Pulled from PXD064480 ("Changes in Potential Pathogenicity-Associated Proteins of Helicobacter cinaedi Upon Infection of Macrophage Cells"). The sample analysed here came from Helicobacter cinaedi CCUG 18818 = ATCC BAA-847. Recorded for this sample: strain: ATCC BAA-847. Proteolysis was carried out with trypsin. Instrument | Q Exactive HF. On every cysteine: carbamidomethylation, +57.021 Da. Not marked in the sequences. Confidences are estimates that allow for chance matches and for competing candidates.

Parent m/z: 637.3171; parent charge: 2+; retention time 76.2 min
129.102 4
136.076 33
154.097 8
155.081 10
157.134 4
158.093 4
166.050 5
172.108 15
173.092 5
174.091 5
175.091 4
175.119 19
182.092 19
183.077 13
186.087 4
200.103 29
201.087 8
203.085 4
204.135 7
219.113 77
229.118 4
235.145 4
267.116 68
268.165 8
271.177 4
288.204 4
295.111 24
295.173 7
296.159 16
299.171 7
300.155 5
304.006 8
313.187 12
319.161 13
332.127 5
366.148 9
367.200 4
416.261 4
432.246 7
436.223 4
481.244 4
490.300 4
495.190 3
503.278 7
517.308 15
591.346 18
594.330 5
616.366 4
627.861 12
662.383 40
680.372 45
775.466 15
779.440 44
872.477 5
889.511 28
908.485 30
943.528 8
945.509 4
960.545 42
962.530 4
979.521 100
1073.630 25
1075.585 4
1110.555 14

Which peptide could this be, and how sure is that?
YMAEVYTQLR (prob. 99%)

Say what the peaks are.
imm(Y) = 136.076; y1-NH3 = 158.093; internal AE-CO = 173.092; internal MA-CO = 175.091; y1 = 175.119; internal AE-H2O = 183.077; internal AE = 201.087; internal MA = 203.085; internal EV = 229.118; a2 = 267.116; y2-NH3 = 271.177; y2 = 288.204; b2 = 295.111; internal AEV = 300.155; internal MAE = 332.127; b3 = 366.148; y3 = 416.261; b4 = 495.190; y4 = 517.308; y5 = 680.372; y6 = 779.440; y7 = 908.485; y8 = 979.521; y9 = 1110.555
Likely also present: QAIANLATTTLR, 2+, precursor 636.87. Ions: b2 = 200.103; b3 = 313.187; y4 = 490.300; y5 = 591.346; y6 = 662.383; y7 = 775.466; y8 = 889.511; y9 = 960.545; y10 = 1073.630